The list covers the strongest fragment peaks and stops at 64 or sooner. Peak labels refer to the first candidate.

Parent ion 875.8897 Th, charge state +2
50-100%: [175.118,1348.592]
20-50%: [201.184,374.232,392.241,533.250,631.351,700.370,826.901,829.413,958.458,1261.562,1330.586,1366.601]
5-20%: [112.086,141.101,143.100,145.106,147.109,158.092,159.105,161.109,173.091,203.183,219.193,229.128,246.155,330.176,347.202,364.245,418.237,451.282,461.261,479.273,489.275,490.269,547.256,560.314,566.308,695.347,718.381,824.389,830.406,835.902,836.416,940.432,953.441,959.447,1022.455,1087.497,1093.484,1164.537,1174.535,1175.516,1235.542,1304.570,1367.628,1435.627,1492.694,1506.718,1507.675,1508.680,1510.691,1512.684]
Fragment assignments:
ion	m/z
y1	175.12
y2	246.16
y3	347.20
y4	418.24
y5	489.28
y6	560.31
y7	631.35
b1	392.24
b2	479.27
b3	566.31
b4	695.35
b5	824.39
b6	953.44
y1-NH3	158.09
y2-NH3	229.13
y3-NH3	330.18
y8-H3PO4	700.37
y9-H3PO4	829.41
y10-H3PO4	958.46
y11-H3PO4	1087.50
y12-H3PO4	1174.54
y13-H3PO4	1261.56
b2-H2O	461.26
b7-H3PO4	1022.46
b8-H3PO4	1093.48
b9-H3PO4	1164.54
a1	364.25
a2	451.28
prec-H3PO4²⁺	826.90
int. AT	173.09
imm R-NH3	112.09
Assignment: [iTRAQ8plex]-SSSEEES[Phospho]AAAATAR
Match confidence: 0.99
Alternatives: none found
PTMs: an iTRAQ 8-plex tag on the N-terminus and phosphorylation on S7
Formula: C59[13C]7H112N20[15N]O32P
Theoretical neutral mass: 1749.7725 Da
Error: -4.4 ppm
Cleavages seen: 13 of 13
Protein: Serine incorporator (PTTT1_LOCUS37573, A0A8J9T1Q7)
Protein's organism: Phaeodactylum tricornutum
Measured neutral mass: 1749.765 Da

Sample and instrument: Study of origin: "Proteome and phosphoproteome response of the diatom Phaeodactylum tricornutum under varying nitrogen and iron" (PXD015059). The specimen is from Phaeodactylum tricornutum. The sample: material: cells. Enzyme used for proteolysis: trypsin. For these measurements the instrument was LTQ Orbitrap Velos.